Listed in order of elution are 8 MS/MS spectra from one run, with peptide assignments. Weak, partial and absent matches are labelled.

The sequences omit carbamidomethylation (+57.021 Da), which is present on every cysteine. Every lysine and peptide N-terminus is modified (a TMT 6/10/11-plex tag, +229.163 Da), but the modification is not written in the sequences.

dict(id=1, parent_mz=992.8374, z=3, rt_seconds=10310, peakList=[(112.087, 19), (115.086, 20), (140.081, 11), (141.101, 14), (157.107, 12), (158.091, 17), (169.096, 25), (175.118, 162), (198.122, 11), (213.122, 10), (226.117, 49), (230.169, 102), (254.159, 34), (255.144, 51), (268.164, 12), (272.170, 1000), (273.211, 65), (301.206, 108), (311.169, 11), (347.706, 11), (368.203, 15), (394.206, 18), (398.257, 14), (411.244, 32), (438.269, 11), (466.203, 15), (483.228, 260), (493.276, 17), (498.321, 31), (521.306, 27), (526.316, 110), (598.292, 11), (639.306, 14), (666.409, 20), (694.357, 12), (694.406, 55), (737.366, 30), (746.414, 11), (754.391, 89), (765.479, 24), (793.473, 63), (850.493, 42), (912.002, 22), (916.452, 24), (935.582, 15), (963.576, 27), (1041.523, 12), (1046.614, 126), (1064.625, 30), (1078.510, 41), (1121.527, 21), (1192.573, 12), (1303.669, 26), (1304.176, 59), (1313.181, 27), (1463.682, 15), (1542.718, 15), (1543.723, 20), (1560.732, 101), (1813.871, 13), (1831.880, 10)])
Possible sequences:
1. APQPAVGLT[+79.9663]PPSSAPAAAAAADPNRDPR with an M+1 precursor [likely]
2. APQPAVGLTPPSS[+79.9663]APAAAAAADPNRDPR with an M+1 precursor [unlikely]
3. APQPAVGLTPPS[+79.9663]SAPAAAAAADPNRDPR with an M+1 precursor [unlikely]
Too few site-determining ions to place the modification firmly.
Identified fragments, taking the likeliest candidate:
y1: 175.118
y2: 272.170
y6: 754.391
y19: 1831.880
y19++: 916.452
b1: 301.206
b2: 398.257
b3: 526.316
b5: 694.406
b6: 793.473
b7: 850.493
b8: 963.576
y1-H2O: 157.107
y1-NH3: 158.091
y2-H2O: 254.159
y2-NH3: 255.144
y6-NH3: 737.366
y19-H2O: 1813.871
b9-H3PO4: 1046.614
b26-H3PO4++: 1303.669
a1: 273.211
a3: 498.321
a5: 666.409
a6: 765.479
a8: 935.582
internal PA-CO: 141.101
internal PA: 169.096
internal PQ-CO: 198.122
internal PQ: 226.117
internal PAV: 268.164
internal APAA: 311.169
internal PNR: 368.203
internal PQPA: 394.206
internal PAVGL: 438.269
internal DPNR: 483.228
internal PQPAV: 493.276
immonium R-NH3: 112.087
tag ion: 230.169
b26-H3PO4++ M+1: 1304.176

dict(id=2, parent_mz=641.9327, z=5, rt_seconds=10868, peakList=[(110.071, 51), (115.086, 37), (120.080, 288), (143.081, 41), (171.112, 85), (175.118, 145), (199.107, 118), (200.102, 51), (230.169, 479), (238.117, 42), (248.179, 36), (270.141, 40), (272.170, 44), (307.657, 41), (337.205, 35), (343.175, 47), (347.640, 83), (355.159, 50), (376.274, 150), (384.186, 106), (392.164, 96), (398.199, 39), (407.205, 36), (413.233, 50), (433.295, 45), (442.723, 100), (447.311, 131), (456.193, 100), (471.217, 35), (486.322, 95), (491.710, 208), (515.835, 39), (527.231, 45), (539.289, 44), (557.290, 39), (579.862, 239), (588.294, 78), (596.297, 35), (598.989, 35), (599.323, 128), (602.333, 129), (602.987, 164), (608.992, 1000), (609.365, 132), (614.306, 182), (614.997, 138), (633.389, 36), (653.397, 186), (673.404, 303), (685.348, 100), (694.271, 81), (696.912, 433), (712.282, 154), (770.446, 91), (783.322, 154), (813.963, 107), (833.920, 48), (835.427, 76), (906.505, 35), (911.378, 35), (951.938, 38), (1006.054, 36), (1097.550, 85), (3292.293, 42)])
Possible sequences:
1. GGS[+79.9663]GSGAQAAAAPTGQSFSFGAKPEAK with an M+1 precursor [probable]
Modifications: phosphorylation on S3
Elemental formula: C128[13C]12H222N34[15N]3O46P
Cleavages seen: 13 of 26
Identified fragments:
y1: 376.274
y2: 447.311
y4: 673.404
y4++: 337.205
y5++: 515.835
y7++: 579.862
y8++: 653.397
y9++: 696.912
y10++: 770.446
y11++: 813.963
y13++: 906.505
b6: 712.282
b7: 783.322
b8: 911.378
b3-H3PO4: 413.233
b5-H3PO4: 557.290
b6-H3PO4: 614.306
b6-H2O: 694.271
b7-H3PO4: 685.348
b12-H3PO4: 1097.550
internal APT: 270.141
internal PTGQ: 384.186
internal PTGQS: 471.217
internal GAK: 486.322
internal FGAK: 633.389
immonium F: 120.080
tag ion: 230.169

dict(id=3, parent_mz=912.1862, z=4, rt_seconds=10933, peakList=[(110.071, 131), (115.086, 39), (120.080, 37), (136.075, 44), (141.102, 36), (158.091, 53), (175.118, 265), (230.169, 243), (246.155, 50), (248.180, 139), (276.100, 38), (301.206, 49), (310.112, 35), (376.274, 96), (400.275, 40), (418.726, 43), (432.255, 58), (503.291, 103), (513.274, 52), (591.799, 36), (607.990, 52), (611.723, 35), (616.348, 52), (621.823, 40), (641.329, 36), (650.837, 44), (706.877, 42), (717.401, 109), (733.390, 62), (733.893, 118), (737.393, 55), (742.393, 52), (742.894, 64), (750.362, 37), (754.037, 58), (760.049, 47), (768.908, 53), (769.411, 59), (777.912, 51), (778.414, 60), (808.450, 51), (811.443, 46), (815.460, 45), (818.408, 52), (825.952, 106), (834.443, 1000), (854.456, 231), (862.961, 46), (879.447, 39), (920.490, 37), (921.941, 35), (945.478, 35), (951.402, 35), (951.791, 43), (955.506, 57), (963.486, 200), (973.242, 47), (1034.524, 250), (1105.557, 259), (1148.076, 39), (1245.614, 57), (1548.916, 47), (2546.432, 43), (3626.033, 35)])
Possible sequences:
1. AVSETHPPGHGLAALGGGAGSNS[+79.9663]GM[+15.9949]AAEPSFASVAR with an M+2 precursor [possible]
2. AVSETHPPGHGLAALGGGAGS[+79.9663]NSGM[+15.9949]AAEPSFASVAR with an M+2 precursor [possible]
Too few site-determining ions to place the modification firmly.
Identified fragments, taking the likeliest candidate:
y1: 175.118
y2: 246.155
y4: 432.255
y5: 503.291
y7: 737.393
y8: 834.443
y9: 963.486
y10: 1034.524
y11: 1105.557
b1: 301.206
b2: 400.275
b4: 616.348
b5: 717.401
b6: 854.456
b10++: 621.823
b12++: 706.877
b13++: 742.393
b14++: 777.912
b16++: 862.961
b19++: 955.506
y1-NH3: 158.091
y9-H2O: 945.478
y13-CH4SO: 1245.614
y20-H2O++: 951.402
b6-H2O++: 418.726
b11-H2O++: 641.329
b13-H2O++: 733.390
b14-H2O++: 768.908
internal GM[+15.9949]A: 276.100
immonium H: 110.071
immonium F: 120.080
tag ion: 230.169
b13-H2O++ M+1: 733.893
b13++ M+1: 742.894
b14-H2O++ M+1: 769.411
b14++ M+1: 778.414

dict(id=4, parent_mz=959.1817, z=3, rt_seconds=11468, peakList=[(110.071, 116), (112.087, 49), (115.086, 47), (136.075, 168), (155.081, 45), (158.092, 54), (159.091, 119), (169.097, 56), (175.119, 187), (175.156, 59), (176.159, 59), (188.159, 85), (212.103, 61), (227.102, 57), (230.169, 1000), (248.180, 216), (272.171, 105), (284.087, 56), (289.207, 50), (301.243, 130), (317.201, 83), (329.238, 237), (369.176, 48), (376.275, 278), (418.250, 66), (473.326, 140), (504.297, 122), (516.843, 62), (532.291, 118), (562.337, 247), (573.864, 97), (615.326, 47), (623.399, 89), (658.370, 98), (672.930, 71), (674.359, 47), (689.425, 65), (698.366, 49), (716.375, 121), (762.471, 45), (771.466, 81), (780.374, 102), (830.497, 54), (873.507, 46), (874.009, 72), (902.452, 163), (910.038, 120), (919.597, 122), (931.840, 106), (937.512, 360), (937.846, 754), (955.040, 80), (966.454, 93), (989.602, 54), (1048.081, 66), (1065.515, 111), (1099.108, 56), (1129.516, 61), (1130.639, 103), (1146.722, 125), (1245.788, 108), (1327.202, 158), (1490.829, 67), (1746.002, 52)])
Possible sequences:
1. STNM[+15.9949]TWYSGQEVVNLKGEK with an M+1 precursor [confident]
Modifications: oxidation on M4
Elemental formula: C118[13C]12H207N28[15N]3O39S
Cleavages seen: 13 of 18
Identified fragments:
y1: 376.275
y3: 562.337
y4: 919.597
y5++: 516.843
y6: 1146.722
y6++: 573.864
y7: 1245.788
y7++: 623.399
y8++: 672.930
y12: 1746.002
y12++: 873.507
y13++: 955.040
y14++: 1048.081
b1: 317.201
b2: 418.250
b3: 532.291
b5: 780.374
b6: 966.454
b7: 1129.516
b4-CH4SO: 615.326
b5-CH4SO: 716.375
b6-CH4SO: 902.452
b7-CH4SO: 1065.515
a1: 289.207
a3: 504.297
precursor-CH4SO+++: 937.512
immonium Y: 136.075
immonium W: 159.091
tag ion: 230.169
y12++ M+1: 874.009
precursor-CH4SO+++ M+1: 937.846

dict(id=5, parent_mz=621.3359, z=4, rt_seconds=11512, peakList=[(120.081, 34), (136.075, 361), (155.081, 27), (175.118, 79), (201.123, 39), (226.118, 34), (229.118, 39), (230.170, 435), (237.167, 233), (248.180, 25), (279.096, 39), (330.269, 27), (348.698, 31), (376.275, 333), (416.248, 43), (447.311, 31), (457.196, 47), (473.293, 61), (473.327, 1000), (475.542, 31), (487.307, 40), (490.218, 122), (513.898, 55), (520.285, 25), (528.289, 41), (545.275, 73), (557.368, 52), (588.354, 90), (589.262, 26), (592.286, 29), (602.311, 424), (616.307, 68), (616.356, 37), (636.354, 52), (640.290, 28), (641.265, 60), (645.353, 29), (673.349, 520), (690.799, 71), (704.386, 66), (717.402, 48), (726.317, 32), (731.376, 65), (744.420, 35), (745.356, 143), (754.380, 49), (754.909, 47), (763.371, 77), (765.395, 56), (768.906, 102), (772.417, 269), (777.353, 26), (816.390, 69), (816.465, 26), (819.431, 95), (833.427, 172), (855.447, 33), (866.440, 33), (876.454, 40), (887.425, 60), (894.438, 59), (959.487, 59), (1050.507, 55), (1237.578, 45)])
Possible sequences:
1. WADAVYDKEEVEDPK with an M+1 precursor [confident]
Modifications: only the fixed ones
Elemental formula: C104[13C]12H176N21[15N]3O35
Cleavages seen: 12 of 14
Identified fragments:
y1: 376.275
y2: 473.327
y2++: 237.167
y3: 588.354
y4: 717.402
y5: 816.465
y10++: 855.447
b1: 416.248
b3: 602.311
b4: 673.349
b5: 772.417
b7: 1050.507
b8++: 704.386
b9++: 768.906
b10++: 833.427
a4: 645.353
a5: 744.420
internal EV-CO: 201.123
internal EV: 229.118
internal YD: 279.096
internal DK: 473.293
internal KE: 487.307
internal YDK: 636.354
internal DKEE: 731.376
internal YDKE: 765.395
immonium Y: 136.075
tag ion: 230.170

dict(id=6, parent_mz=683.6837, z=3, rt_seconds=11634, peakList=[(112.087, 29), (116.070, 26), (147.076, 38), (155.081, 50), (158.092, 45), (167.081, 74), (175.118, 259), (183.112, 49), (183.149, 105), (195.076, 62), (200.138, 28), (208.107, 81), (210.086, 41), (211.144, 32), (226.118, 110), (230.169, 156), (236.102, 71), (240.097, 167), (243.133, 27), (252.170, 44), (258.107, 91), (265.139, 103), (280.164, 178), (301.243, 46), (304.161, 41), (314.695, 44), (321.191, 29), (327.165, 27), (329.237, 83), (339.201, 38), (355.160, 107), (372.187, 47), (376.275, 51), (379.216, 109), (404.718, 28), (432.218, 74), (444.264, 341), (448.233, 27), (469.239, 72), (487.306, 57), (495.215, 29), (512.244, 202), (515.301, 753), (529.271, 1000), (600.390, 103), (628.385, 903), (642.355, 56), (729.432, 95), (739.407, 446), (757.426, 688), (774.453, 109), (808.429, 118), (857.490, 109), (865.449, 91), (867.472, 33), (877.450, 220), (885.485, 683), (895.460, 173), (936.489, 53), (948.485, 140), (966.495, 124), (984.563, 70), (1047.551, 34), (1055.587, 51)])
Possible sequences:
1. VDALEQVASS[+79.9663]PLPGAER with an M+1 precursor [confident]
Modifications: phosphorylation on S10
Elemental formula: C82[13C]4H144N22[15N]O32P
Cleavages seen: 13 of 16
Identified fragments:
y1: 175.118
y2: 304.161
y4: 432.218
y5: 529.271
y5++: 265.139
y6: 642.355
y7: 739.407
b1: 329.237
b2: 444.264
b3: 515.301
b4: 628.385
b5: 757.426
b6: 885.485
b8: 1055.587
y1-NH3: 158.092
y5-NH3: 512.244
y8-H3PO4: 808.429
y8-H3PO4++: 404.718
y9-H3PO4: 895.460
y9-H3PO4++: 448.233
y10-H3PO4: 966.495
b6-H2O: 867.472
a1: 301.243
a3: 487.306
a4: 600.390
a5: 729.432
a6: 857.490
internal PG: 155.081
internal PL-CO: 183.149
internal PL: 211.144
internal PGA: 226.118
internal EQ-H2O: 240.097
internal LE: 243.133
internal EQ: 258.107
internal LPGA: 339.201
internal PGAE: 355.160
immonium R-NH3: 112.087
tag ion: 230.169

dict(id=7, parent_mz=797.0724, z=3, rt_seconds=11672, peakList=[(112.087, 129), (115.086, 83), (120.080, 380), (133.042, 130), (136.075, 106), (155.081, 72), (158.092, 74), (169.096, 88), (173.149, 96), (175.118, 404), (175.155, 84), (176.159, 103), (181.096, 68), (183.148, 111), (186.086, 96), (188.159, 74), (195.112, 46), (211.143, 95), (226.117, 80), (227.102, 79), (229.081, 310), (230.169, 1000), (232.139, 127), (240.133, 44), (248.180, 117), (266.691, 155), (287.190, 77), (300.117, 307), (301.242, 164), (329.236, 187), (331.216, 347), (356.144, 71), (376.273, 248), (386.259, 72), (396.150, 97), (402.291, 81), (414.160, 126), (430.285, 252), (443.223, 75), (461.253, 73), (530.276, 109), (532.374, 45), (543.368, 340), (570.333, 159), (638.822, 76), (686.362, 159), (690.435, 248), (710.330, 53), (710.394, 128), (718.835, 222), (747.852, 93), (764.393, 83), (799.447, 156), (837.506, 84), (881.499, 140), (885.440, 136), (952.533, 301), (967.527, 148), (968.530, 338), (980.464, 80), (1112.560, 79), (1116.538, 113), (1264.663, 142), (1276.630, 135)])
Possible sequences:
1. TVLFFDCPEEEMEKR with an M+1 precursor [confident]
Modifications: only the fixed ones
Elemental formula: C100[13C]8H168N22[15N]2O32S2
Cleavages seen: 10 of 14
Identified fragments:
y1: 175.118
y2: 532.374
y2++: 266.691
y5++: 461.253
y8: 1276.630
y8++: 638.822
y9++: 718.835
b1: 331.216
b2: 430.285
b3: 543.368
b4: 690.435
b5: 837.506
b6: 952.533
b7: 1112.560
y1-NH3: 158.092
a2: 402.291
internal PEE: 356.144
immonium R-NH3: 112.087
immonium F: 120.080
immonium C(cam): 133.042
tag ion: 230.169

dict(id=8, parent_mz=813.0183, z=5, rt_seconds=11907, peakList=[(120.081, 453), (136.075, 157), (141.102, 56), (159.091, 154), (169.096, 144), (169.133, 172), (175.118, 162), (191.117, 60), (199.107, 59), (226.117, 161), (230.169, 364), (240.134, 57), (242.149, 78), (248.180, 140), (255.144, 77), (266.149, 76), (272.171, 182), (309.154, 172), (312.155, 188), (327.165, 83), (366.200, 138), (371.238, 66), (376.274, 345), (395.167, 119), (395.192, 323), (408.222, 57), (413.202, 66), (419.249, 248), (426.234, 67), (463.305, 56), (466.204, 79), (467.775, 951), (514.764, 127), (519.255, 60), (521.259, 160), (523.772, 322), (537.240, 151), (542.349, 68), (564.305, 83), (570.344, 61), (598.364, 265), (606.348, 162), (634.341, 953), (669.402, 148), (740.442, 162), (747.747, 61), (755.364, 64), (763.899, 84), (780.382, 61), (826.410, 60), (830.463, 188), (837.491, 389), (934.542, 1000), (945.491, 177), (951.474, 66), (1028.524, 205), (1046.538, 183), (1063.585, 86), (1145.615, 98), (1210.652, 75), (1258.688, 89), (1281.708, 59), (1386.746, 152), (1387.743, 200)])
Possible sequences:
1. SM[+15.9949]GLPVDTVLQPQTVTAAAAS[+79.9663]SQGAAAFEPPAAGAVVPR with an M+2 precursor [unlikely]
2. SM[+15.9949]GLPVDTVLQPQTVTAAAASS[+79.9663]QGAAAFEPPAAGAVVPR with an M+2 precursor [unlikely]
3. SM[+15.9949]GLPVDTVLQPQT[+79.9663]VTAAAASSQGAAAFEPPAAGAVVPR with an M+2 precursor [unlikely]
4. SM[+15.9949]GLPVDTVLQPQTVT[+79.9663]AAAASSQGAAAFEPPAAGAVVPR with an M+2 precursor [unlikely]
Too few site-determining ions to place the modification firmly.
Identified fragments, taking the likeliest candidate:
y1: 175.118
y2: 272.171
y3: 371.238
y6: 598.364
y7: 669.402
y8: 740.442
y9: 837.491
y9++: 419.249
y10: 934.542
y10++: 467.775
y11: 1063.585
y12: 1210.652
b3: 521.259
b4: 634.341
b6: 830.463
b7: 945.491
b8: 1046.538
b9: 1145.615
b10: 1258.688
b11: 1386.746
y2-NH3: 255.144
b4-CH4SO: 570.344
b8-H2O: 1028.524
a4: 606.348
internal PA-CO: 141.102
internal PA: 169.096
internal QP: 226.117
internal PAA: 240.134
internal LQ: 242.149
internal PPA: 266.149
internal PQT-H2O: 309.154
internal PVD: 312.155
internal PQT: 327.165
internal EPPA: 395.192
internal PVDT: 413.202
internal PQTV: 426.234
immonium F: 120.081
tag ion: 230.169
b11 M+1: 1387.743

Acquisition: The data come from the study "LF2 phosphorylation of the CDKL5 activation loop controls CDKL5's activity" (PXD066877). This sample is of Chlamydomonas reinhardtii origin. The sample: method: TMT 6-plex, Q Exactive Plus. The digesting enzyme was trypsin. Frag. method: HCD.